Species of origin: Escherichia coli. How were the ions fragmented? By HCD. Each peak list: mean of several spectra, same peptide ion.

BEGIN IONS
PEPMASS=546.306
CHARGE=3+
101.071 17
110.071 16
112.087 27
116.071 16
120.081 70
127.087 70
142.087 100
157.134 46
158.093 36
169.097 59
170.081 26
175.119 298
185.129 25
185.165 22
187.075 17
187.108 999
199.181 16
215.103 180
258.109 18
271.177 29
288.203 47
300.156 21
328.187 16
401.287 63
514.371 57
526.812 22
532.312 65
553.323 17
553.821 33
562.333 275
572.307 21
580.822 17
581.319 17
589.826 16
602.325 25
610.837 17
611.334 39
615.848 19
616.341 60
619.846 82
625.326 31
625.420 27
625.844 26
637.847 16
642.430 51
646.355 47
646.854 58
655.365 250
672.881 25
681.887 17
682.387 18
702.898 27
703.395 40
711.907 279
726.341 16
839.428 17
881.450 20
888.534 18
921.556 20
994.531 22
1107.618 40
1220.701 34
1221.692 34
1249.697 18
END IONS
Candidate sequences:
#1 DVIADAFLQQILLR + a sodium ion in place of a proton (+21.982 Da) (site open) 99%
Protein: Isocitrate dehydrogenase [NADP] (icd, P08200)
Organism: Escherichia coli
Peak annotations:
101.071 imm Q
112.087 imm R-NH3
120.081 imm F
157.134 IA-CO internal
158.093 y1-NH3
175.119 y1
185.129 IA internal
187.108 a2
215.103 b2
271.177 y2-NH3
288.203 y2
328.187 b3
401.287 y3
514.371 y4
610.837 y10-H2O++
611.334 y10-NH3++
619.846 y10++
642.430 y5
646.355 y11-H2O++
646.854 y11-NH3++
655.365 y11++
702.898 y12-H2O++
703.395 y12-NH3++
711.907 y12++